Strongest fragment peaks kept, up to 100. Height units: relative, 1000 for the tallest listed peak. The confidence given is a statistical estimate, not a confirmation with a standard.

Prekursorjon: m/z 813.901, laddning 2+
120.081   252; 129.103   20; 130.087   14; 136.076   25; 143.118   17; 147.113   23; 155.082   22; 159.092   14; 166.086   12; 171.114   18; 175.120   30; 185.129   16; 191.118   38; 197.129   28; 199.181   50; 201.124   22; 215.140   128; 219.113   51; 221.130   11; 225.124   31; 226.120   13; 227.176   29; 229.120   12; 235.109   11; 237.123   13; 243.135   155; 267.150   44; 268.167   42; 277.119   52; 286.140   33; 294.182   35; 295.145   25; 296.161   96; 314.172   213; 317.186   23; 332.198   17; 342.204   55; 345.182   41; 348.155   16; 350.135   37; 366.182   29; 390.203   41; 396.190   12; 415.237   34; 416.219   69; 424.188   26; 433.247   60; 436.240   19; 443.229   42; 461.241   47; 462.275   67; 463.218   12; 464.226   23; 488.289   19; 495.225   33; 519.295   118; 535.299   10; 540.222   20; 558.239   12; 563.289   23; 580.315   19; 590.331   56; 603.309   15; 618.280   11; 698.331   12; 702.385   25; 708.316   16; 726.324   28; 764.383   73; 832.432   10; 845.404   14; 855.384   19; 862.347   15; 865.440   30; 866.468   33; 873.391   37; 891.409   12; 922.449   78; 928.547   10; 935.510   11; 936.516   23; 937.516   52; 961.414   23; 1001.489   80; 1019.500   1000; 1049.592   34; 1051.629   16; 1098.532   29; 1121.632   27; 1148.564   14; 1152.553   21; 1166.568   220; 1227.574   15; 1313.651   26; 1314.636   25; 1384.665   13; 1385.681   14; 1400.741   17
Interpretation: ELAFFPGTC(+71.04)AGPAFK (probable)
Elemental formula: C77H111N17O20S | Intensity explained: 66% | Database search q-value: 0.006 | From protein: BPL/LPL catalytic domain-containing protein (SMACR_00725, A0A8S9A2F1) | Taxon: Sordaria macrospora
Annotated peaks:
- y1, 147.11
- y2, 294.18
- y4, 462.28
- y5, 519.30
- y6, 590.33
- y7, 764.38
- y9, 922.45
- y10, 1019.50
- y11, 1166.57
- y13, 1384.67
- b2, 243.14
- b3, 314.17
- b4, 461.24
- y1-H2O, 129.10
- y1-NH3, 130.09
- y10-H2O, 1001.49
- y11-H2O, 1148.56
- b2-H2O, 225.12
- b3-H2O, 296.16
- b4-H2O, 443.23
- a2, 215.14
- a4, 433.25
- internal-PG, 155.08
- internal-LA, 185.13
- internal-AF-CO, 191.12
- internal-AF, 219.11
- internal-AGP, 226.12
- internal-FF-CO, 267.15
- internal-FF, 295.15
- internal-LAF, 332.20
- internal-AFF, 366.18
- internal-PGTC(+71.04)AG, 558.24
- immonium F, 120.08

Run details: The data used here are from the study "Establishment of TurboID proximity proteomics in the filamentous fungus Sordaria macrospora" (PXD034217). The sample under study is from Sordaria macrospora. Sample conditions: material: mycelium; medium: Sordaria Westergaard's medium with 50 nM biotin and 40 mg/L arginine; time: 4 days growth; treatment: biotin boost 10 µM, 30 min; extract: biotin affinity purification (Strep-Tactin). Cleavage enzyme: trypsin. The mass spectrometer was Q Exactive HF. These are deconvoluted peaks, so an ion of higher charge, the precursor included, can appear at its 1+ m/z.